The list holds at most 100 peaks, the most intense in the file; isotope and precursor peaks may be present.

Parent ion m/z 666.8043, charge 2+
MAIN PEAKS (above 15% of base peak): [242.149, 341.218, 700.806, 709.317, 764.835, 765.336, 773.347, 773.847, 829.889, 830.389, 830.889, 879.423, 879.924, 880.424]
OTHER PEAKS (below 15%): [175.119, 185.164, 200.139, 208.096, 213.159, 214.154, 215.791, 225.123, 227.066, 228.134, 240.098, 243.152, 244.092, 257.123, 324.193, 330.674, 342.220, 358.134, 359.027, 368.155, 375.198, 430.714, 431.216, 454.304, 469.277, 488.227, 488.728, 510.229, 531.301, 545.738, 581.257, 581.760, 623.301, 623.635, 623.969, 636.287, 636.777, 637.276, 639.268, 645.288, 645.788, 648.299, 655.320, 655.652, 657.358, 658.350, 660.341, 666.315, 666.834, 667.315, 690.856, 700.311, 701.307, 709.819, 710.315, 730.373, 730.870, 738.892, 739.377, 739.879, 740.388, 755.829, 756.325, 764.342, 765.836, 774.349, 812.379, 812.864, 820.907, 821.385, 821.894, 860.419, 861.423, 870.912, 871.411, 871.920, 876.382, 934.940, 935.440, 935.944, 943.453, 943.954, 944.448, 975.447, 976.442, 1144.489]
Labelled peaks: [(639.268, "b6"), (876.382, "b9-H2O"), (975.447, "b10-H2O"), (488.227, "b10-H2O++"), (488.728, "b10-H2O++ isotope")]
Sequences that fit:
1) HSDVEAPASVTGY (70%)
2) something unlisted (30%)

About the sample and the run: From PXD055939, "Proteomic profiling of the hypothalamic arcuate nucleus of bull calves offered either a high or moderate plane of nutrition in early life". The analysed material came from Bos taurus. Proteolytic enzyme: trypsin. Note that the data were acquired on Q Exactive HF with HCD fragmentation.